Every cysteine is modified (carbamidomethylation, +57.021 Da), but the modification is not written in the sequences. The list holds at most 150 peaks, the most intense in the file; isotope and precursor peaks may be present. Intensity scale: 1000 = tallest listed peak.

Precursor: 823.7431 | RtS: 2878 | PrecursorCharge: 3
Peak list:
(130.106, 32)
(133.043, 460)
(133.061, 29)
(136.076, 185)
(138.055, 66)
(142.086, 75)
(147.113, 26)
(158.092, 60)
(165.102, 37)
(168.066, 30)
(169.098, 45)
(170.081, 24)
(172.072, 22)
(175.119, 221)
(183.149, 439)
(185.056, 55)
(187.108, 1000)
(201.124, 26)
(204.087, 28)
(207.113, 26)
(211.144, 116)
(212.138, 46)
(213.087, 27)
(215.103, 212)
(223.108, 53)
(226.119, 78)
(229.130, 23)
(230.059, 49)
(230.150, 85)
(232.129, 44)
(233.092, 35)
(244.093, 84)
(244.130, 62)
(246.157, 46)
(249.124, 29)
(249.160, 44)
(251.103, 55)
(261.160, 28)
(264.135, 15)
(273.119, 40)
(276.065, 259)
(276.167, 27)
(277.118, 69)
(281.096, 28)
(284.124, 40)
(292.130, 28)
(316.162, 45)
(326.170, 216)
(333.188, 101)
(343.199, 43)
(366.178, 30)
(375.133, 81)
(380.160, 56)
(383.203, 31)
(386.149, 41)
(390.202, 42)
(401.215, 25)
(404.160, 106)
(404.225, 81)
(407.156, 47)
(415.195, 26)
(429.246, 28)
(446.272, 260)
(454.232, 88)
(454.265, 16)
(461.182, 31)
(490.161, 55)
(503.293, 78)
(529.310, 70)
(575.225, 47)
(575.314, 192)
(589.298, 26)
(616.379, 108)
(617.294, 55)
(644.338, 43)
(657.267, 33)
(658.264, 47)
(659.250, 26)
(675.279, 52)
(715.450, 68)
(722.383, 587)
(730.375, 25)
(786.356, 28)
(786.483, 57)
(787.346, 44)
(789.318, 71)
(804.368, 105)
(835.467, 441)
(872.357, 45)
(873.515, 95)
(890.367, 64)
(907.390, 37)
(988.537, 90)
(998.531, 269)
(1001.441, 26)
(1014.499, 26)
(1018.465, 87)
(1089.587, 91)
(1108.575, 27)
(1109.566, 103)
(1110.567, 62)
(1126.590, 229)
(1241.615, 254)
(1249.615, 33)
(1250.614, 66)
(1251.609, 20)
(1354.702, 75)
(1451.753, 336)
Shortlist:
#1 DVCDKGNTKPIDQYIFELSAR - very high
Modified residues: only the fixed ones | Precursor error: +2.8 ppm | Cleavages seen: 18 of 20 | Protein match: Vitamin D-binding protein (GC, F6T0P6) | Residues: 347-367 | Observed mass: 2468.207 Da
Ion assignments: [(133.043, "immonium C(cam)"), (136.076, "immonium Y"), (158.092, "y1-NH3+"), (172.072, "internal GN"), (175.119, "y1+"), (183.149, "internal PI-CO"), (187.108, "a2+"), (201.124, "internal LS"), (211.144, "internal PI"), (212.138, "internal TK-H2O"), (215.103, "b2+"), (229.130, "y2-NH3+"), (230.150, "internal TK"), (244.093, "internal DQ"), (244.130, "internal DK"), (246.157, "y2+"), (249.124, "internal FE-CO"), (261.160, "internal IF"), (264.135, "internal QY-CO"), (273.119, "internal GNT"), (276.065, "internal CD"), (277.118, "internal FE"), (292.130, "internal QY"), (316.162, "y3-NH3+"), (326.170, "internal PID"), (333.188, "y3+"), (375.133, "b3+"), (390.202, "internal IFE"), (401.215, "internal KGNT"), (404.160, "internal CDK"), (407.156, "internal DQY"), (415.195, "internal DKGN"), (429.246, "y4-NH3+"), (446.272, "y4+"), (454.232, "internal PIDQ"), (454.265, "internal KPID"), (461.182, "internal CDKG"), (490.161, "b4+"), (575.314, "y5+"), (617.294, "internal PIDQY"), (657.267, "b6-H2O+"), (675.279, "b6+"), (722.383, "y6+"), (730.375, "internal PIDQYI"), (789.318, "b7+"), (835.467, "y7+"), (872.357, "b8-H2O+"), (890.367, "b8+"), (998.531, "y8+"), (1001.441, "b9-NH3+"), (1018.465, "b9+"), (1108.575, "y9-H2O+"), (1109.566, "y9-NH3+"), (1110.567, "y9-NH3+ isotope"), (1126.590, "y9+"), (1241.615, "y10+"), (1354.702, "y11+"), (1451.753, "y12+")]

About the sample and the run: The specimen is from Equus caballus. Recorded for this sample: material: synovial fluid; health: healthy; collection: post mortem, abattoir; extract: ProteoMiner low-abundance protein enrichment, on-bead tryptic digest. Protein cleavage by trypsin. Acquisition instrument: Q Exactive.